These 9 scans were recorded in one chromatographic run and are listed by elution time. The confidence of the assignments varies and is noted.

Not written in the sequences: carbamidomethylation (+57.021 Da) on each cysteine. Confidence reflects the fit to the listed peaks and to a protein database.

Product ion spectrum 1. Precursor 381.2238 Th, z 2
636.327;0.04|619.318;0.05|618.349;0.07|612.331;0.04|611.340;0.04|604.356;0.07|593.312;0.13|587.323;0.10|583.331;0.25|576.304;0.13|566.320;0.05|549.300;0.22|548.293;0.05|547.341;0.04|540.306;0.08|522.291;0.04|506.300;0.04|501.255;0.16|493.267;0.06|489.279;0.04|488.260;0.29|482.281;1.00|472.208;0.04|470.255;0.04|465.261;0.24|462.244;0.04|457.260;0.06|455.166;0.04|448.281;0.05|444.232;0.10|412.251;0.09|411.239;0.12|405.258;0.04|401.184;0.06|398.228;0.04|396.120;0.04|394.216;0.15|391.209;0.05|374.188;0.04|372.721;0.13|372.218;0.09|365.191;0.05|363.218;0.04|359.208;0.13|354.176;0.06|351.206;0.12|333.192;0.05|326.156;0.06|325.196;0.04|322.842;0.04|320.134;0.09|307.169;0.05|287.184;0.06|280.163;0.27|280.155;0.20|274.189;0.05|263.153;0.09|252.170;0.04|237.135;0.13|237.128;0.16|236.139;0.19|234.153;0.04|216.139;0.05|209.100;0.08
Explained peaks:
  274.19 y2 +VR
  411.24 y3 +H
  482.28 y4 +A
  280.16 b3 +VPT(-18.01)
  351.21 b4 +A
  488.26 b5 +H
  587.32 b6 +V
  394.22 y3-NH3
  465.26 y4-NH3
  548.29 y5-NH3
  333.19 b4-H2O
  470.26 b5-H2O
  252.17 a3
  372.22 p-H2O++
  391.21 T(-18.01)AHV internal
Candidate peptides:
1. VPT(-18.01)AHVR, low

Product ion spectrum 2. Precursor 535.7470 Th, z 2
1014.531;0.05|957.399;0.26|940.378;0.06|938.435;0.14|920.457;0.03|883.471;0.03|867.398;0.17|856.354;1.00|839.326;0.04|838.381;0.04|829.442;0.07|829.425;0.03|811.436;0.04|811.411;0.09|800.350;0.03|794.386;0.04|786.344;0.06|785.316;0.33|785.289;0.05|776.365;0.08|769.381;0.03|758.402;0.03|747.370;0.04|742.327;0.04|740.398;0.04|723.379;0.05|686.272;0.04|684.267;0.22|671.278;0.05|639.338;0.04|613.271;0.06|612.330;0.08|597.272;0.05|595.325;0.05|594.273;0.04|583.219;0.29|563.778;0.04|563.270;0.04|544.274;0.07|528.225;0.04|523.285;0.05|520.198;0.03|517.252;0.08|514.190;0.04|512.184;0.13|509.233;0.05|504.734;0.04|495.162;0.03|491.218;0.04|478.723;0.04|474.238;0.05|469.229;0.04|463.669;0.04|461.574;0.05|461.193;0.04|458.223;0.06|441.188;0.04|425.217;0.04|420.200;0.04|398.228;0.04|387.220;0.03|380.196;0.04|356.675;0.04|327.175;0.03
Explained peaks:
  458.22 y4
  613.27 b5
  838.38 b7 +PQ
  469.23 b8++ +V
  776.37 y7-H2O
Candidate peptides:
1. FEQAHPQVD, moderate

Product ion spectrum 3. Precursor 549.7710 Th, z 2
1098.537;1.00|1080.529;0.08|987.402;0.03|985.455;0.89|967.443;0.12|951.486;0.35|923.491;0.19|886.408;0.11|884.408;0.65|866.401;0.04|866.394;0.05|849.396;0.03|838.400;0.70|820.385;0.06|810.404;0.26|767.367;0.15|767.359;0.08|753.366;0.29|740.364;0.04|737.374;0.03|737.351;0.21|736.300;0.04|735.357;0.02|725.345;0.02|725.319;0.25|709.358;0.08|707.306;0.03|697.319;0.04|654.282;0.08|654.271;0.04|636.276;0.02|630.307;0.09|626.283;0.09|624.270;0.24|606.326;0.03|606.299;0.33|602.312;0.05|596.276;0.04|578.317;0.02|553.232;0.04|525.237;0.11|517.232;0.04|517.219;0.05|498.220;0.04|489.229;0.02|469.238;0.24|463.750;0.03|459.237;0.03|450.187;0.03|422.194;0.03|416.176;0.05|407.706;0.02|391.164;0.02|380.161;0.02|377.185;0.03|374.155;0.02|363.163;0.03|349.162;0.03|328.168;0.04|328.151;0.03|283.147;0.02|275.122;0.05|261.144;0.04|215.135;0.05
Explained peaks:
  261.14 y2 +IE
  469.24 y4 +HA
  606.30 y5 +H
  753.37 y6 +F
  377.19 y6++
  884.41 y7 +M
  985.46 y8 +T
  630.31 b5
  767.37 b6 +H
  838.40 b7 +A
  951.49 b8 +I
  735.36 y6-H2O
  866.40 y7-H2O
  967.44 y8-H2O
  328.17 b3-H2O
  820.39 b7-H2O
  602.31 a5
  810.40 a7
  923.49 a8
  1098.54 p
  275.12 HH internal
  380.16 TMF internal
  416.18 MFH internal
  422.19 FHH internal
  517.22 TMFH internal
  553.23 MFHH internal
Candidate peptides:
1. ITMFHHAIE, very high
Modified residues: none | Bonds covered: 8 of 8 | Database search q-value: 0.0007 | Residues whose order the peaks leave open: none

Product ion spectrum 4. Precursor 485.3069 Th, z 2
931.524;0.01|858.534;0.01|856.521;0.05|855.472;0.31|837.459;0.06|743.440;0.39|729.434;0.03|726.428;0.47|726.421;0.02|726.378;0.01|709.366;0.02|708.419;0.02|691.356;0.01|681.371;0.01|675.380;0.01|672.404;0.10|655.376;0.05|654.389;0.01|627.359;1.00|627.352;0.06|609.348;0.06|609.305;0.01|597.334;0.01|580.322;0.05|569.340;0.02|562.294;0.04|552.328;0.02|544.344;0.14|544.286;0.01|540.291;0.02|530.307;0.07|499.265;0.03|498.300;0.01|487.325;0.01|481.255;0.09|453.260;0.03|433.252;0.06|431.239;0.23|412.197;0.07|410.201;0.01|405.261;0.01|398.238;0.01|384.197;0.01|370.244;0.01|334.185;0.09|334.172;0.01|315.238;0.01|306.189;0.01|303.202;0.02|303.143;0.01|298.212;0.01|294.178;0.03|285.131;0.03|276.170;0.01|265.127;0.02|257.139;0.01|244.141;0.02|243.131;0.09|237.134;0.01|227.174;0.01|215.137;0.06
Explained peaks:
  303.20 y3 +GVK
  487.33 y5 +LA
  544.34 y6 +G
  672.40 y7 +Q
  743.44 y8 +A
  856.52 y9 +L
  227.17 b2 +LL
  298.21 b3 +A
  655.38 y7-NH3
  726.42 y8-NH3
Candidate peptides:
1. LLAQGLAGVK, very high
Modified residues: none | Bonds covered: 6 of 9 | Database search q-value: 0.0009 | Residues whose order the peaks leave open: L6-A7, G8-K10

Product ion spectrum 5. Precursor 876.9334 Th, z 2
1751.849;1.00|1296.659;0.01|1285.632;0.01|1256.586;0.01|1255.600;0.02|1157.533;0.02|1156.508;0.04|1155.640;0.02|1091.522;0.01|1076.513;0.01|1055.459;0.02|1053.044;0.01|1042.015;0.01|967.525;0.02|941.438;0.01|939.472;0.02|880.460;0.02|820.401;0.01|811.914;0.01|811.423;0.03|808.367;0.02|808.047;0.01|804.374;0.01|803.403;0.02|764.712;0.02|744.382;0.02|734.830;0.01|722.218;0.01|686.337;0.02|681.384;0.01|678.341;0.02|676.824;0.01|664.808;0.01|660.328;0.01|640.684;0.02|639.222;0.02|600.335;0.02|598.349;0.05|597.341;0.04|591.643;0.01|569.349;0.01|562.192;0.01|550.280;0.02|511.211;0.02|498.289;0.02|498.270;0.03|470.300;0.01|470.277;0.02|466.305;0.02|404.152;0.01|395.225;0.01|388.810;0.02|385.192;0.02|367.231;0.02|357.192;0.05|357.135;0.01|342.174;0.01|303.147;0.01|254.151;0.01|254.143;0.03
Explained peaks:
  550.28 y6
  678.34 y7 +Q
  1055.46 y10 +DFN(+0.98)
  1156.51 y11 +T
  385.19 b4
  498.27 b5 +L
  597.34 b6 +V
  660.33 y7-H2O
  357.19 a4
  470.28 a5
  569.35 a6
Candidate peptides:
1. MPGVLVTDFN(+0.98)QGTTSGK, moderate

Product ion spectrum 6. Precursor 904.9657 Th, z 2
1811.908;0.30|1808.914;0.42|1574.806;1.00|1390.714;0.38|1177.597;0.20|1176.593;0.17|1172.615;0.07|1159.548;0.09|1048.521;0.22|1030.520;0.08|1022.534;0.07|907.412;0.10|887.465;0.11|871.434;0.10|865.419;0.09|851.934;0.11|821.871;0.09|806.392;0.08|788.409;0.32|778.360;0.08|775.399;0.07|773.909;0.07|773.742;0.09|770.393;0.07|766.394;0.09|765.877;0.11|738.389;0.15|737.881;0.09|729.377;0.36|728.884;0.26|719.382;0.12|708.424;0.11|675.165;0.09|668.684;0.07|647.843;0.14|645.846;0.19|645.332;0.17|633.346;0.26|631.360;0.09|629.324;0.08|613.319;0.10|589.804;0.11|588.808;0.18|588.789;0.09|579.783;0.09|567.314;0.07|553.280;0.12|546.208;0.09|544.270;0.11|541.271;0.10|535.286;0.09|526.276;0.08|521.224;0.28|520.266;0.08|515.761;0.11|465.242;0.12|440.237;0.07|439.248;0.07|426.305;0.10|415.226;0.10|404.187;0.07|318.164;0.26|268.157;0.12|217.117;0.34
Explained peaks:
  217.12 y2 +PT
  318.16 y3 +T
  520.27 y5 +TT
  633.35 y6 +I
  1048.52 b10
  1176.59 b12 +GA
  1390.71 b14 +IT
  613.32 b6-H2O
  1030.52 b10-H2O
  1159.55 b12-NH3
  1574.81 b16-H2O
  1808.91 p
  1177.60 b12 13C
Candidate peptides:
1. TPITAFNTTTGAITTTPT, high
Modified residues: none | Bonds covered: 6 of 17 | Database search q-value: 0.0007 | Residues whose order the peaks leave open: T1-T10, G11-A12, P17-T18

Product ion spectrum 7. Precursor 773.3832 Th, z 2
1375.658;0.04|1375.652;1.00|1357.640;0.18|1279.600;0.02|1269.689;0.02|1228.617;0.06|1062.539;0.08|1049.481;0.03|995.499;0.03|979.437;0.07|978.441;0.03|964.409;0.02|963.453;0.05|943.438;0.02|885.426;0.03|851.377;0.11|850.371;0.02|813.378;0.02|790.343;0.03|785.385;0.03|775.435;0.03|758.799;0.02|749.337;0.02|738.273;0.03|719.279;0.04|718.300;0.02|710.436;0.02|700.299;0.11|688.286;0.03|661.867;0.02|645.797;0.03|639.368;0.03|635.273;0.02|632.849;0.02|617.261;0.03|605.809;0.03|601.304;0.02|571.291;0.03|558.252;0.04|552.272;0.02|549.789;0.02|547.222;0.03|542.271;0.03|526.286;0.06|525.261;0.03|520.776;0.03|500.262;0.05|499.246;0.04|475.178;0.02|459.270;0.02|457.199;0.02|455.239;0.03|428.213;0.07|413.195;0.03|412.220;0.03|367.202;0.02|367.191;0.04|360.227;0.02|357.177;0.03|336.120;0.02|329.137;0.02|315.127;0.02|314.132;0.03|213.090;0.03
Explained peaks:
  336.12 y3 +GME
  850.37 y7
  963.45 y8 +I
  1375.66 y12
  719.28 y6-H2O
  1357.64 y12-H2O
Candidate peptides:
1. AVPDTVILHYTGME, high
Modified residues: none | Bonds covered: 4 of 13 | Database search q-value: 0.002 | Residues whose order the peaks leave open: A1-V2, P3-V6, L8-T11, G12-E14

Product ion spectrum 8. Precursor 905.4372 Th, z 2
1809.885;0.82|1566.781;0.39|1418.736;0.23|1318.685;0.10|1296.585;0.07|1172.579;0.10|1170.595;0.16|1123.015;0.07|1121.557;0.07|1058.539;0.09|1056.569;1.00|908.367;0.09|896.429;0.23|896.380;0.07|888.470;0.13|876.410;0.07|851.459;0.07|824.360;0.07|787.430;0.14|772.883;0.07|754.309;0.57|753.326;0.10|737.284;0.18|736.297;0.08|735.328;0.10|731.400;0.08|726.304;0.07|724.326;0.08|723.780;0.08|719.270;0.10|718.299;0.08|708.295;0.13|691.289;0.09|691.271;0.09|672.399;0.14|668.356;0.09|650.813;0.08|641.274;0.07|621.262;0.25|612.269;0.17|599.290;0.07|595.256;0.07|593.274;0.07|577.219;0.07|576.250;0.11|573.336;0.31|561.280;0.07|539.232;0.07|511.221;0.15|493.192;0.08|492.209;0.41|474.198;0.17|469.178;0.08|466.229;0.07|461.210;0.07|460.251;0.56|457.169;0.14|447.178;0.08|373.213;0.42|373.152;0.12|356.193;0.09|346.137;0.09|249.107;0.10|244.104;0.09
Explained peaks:
  460.25 y4
  573.34 y5 +I
  672.40 y6 +V
  787.43 y7 +D
  888.47 y8 +T
  1056.57 y10 +PA
  1566.78 y14
  492.21 b4
  754.31 b6 +FN(+0.98)
  356.19 y3-NH3
  373.15 b3-H2O
  474.20 b4-H2O
  621.26 b5-H2O
  736.30 b6-H2O
  737.28 b6-NH3
  726.30 a6
  896.43 p-H2O++
  511.22 FTFN(+0.98) internal
Candidate peptides:
1. DQFTFN(+0.98)PATDVISPTR, low
2. DQFTFNPATDVISPTR selected as M+1, low
The 1 Da shift has two readings: isotope or deamidation.

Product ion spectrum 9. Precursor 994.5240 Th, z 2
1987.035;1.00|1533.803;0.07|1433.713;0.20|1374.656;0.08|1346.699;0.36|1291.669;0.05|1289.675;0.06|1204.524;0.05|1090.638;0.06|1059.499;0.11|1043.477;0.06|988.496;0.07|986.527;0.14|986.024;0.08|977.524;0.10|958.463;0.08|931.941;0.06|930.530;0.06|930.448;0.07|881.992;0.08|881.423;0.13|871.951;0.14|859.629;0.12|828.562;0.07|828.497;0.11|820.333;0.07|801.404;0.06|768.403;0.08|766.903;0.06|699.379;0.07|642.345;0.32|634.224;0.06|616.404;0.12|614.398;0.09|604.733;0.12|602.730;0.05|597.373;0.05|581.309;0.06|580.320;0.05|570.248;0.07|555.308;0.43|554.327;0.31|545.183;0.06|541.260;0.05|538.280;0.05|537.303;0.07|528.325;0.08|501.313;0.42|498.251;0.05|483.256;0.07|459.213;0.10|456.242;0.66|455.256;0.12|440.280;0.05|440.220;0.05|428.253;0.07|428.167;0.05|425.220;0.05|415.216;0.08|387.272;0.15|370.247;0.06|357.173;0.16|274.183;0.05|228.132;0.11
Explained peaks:
  274.18 y2 +VR
  387.27 y3 +I
  501.31 y4 +N
  614.40 y5 +L
  828.50 y7 +DV
  1289.68 y12
  1346.70 y13 +G
  1433.71 y14 +S
  766.90 y15++ +V
  228.13 b2 +NI
  357.17 b3 +Q(+0.98)
  456.24 b4 +V
  555.31 b5 +V
  642.35 b6 +S
  699.38 b7 +G
  958.46 b10 +SDG
  1059.50 b11 +T
  1374.66 b14 +TDV
  370.25 y3-NH3
  597.37 y5-NH3
  871.95 y17-H2O++
  537.30 b5-H2O
  538.28 b5-NH3
  768.40 b8-H2O
  428.25 a4
  930.45 a10
  986.02 p-NH3++
  415.22 Q(+0.98)VVS internal
  986.53 p-NH3++ 13C
Candidate peptides:
1. NIQ(+0.98)VVSGSDGTTDVLNIVR, high
2. N(+0.98)IQVVSGSDGTTDVLNIVR, very low
The doubt is over which residue is modified.
Modified residues: deamidation on Q3 | Bonds covered: 13 of 18 | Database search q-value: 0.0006 | Residues whose order the peaks leave open: N1-I2, S8-G10, D13-V14, V18-R19

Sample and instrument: Organism of origin: Caulobacter vibrioides NA1000. The sample: strain: NA1000; medium: PYE. Proteolysis: trypsin. Spectrometer: timsTOF Pro.